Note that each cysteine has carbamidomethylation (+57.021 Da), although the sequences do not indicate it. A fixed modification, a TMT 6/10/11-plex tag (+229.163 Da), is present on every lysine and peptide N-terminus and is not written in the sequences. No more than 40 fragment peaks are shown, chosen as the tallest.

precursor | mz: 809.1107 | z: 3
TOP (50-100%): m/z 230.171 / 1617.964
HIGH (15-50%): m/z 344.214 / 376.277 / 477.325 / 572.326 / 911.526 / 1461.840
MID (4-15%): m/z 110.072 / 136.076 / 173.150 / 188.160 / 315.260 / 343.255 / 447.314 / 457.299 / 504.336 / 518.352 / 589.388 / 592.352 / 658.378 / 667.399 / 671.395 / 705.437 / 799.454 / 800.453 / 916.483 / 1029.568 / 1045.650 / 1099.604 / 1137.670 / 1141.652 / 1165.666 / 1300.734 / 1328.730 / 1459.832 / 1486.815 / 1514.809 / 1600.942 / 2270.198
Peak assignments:
376.277 y1+ +K
504.336 y2+ +Q
667.399 y3+ +Y
911.526 y5+ +PF
1165.666 b6+
1328.730 b7+ +Y
1514.809 b8+ +W
1137.670 a6+
1300.734 a7+
1486.815 a8+
136.076 imm. Y
230.171 whole tag
Best candidate: ANTYEKYWPFYQK - 98%
Modifications: only the fixed ones
Formula: C109[13C]12H172N21[15N]3O28
Mass error: +0.7 ppm
Source protein: Glycine amidinotransferase, mitochondrial (GATM, P50440)
Position in protein: 97-109
Neutral mass: 2424.310 Da
Stretches of unproven order: A1-K6, P9-F10

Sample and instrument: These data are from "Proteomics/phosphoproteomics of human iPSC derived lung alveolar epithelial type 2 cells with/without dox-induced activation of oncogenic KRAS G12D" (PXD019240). Source organism: Homo sapiens. The sample: strain: iPSC line with NKX2-1 GFP and SFTPC tdTomato reporters; material: iPSC-derived alveolar epithelial type 2 cells; genotype: doxycycline-inducible KRAS G12D in AAVS1; extract: whole proteome; tmt mix: doxycycline vs vehicle. Enzyme used for proteolysis: trypsin. The data come from Q Exactive HF-X. Peaks come from MaxQuant's processed lists, in which most multiply charged fragments are given as 1+.